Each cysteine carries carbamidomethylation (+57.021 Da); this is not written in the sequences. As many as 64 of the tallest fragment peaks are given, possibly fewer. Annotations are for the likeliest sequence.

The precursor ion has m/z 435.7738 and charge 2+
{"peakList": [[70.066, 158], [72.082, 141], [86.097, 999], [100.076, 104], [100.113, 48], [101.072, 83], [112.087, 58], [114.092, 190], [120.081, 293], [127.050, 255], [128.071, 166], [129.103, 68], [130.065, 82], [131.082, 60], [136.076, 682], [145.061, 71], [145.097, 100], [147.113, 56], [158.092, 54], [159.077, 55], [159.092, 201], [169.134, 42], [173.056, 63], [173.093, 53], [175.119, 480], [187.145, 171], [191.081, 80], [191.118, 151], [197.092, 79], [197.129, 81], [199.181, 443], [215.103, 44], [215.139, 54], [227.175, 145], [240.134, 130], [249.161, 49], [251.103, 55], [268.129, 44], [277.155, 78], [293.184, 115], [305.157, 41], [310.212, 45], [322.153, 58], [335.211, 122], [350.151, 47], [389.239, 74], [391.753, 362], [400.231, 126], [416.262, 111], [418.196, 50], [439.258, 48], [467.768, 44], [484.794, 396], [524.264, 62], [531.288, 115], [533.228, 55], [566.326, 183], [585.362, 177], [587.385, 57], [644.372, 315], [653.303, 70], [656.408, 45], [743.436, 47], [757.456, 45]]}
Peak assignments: 175.119: y1+, 531.288: y4+, 644.372: y5+, 757.456: y6+, 227.175: b2+, 158.092: y1-NH3+, 199.181: a2+, 72.082: immonium V, 86.097: immonium L/I, 101.072: immonium Q, 112.087: immonium R-NH3
Top candidate: LLIEQVR
Est. probability: 0.40
Next best: ILIDQIR (0.20)
More than one peptide fits the precursor and some of the fragments.
Measured neutral mass: 869.533 Da

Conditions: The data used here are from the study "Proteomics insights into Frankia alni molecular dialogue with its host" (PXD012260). In terms of species, the sample is from Frankia alni ACN14a. Sample details: strain: ACN14a. Proteolysis: trypsin. Mass spectrometer: Q Exactive.